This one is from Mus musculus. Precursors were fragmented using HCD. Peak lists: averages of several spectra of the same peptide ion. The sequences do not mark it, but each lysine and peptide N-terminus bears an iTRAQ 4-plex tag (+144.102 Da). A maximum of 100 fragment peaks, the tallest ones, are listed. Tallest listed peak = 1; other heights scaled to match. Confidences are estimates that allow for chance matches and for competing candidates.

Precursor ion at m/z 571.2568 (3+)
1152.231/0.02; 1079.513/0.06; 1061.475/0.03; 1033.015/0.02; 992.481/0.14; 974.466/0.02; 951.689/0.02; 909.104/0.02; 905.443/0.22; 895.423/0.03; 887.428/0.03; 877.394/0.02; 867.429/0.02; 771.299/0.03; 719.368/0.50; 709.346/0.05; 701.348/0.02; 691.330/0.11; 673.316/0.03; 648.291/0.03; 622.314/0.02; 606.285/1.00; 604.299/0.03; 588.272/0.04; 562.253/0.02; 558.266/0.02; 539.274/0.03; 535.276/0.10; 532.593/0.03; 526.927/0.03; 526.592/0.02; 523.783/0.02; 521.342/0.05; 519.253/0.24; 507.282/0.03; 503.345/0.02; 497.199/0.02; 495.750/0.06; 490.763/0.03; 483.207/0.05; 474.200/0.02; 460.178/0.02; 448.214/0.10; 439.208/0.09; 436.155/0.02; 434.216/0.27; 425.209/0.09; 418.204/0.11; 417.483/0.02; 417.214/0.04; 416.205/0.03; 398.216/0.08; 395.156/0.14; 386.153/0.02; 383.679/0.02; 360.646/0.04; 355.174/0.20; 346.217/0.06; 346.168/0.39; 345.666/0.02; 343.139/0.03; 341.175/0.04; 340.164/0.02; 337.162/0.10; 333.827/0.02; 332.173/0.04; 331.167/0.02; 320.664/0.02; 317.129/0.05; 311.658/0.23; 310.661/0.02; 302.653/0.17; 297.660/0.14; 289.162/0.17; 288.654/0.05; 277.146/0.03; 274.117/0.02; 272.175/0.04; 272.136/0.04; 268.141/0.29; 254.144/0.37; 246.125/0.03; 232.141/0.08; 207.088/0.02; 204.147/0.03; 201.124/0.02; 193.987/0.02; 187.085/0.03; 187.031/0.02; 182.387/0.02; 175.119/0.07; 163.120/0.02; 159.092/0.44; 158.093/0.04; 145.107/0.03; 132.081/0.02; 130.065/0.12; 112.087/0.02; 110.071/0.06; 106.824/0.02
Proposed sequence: S(ph)PSHSSWLSTEGGR, leaning; alternatively SPS(ph)HSSWLSTEGGR, doubtful
The site of the modification is ambiguous.
Taxon: Mus musculus
Explained peaks (first sequence):
mz,ion
110.071,immonium H
112.087,immonium R-NH3
145.107,cleaved tag
158.093,y1-NH3
159.092,immonium W
175.119,y1
201.124,internal LS
232.141,y2
246.125,internal SW-CO
268.141,b4-H3PO4++
272.136,y3-NH3
274.117,internal SW
289.162,y3
311.658,b5-H3PO4++
317.129,b4++
355.174,b6-H3PO4++
360.646,b5++
395.156,b6-H2O++
398.216,b3-H3PO4
418.204,y4
448.214,b7-H3PO4++
497.199,b7++
519.253,y5
535.276,b4-H3PO4
588.272,y6-H2O
606.285,y6
709.346,b6-H3PO4
719.368,y7
895.423,b7-H3PO4
905.443,y8
974.466,y9-H2O
992.481,y9
1079.513,y10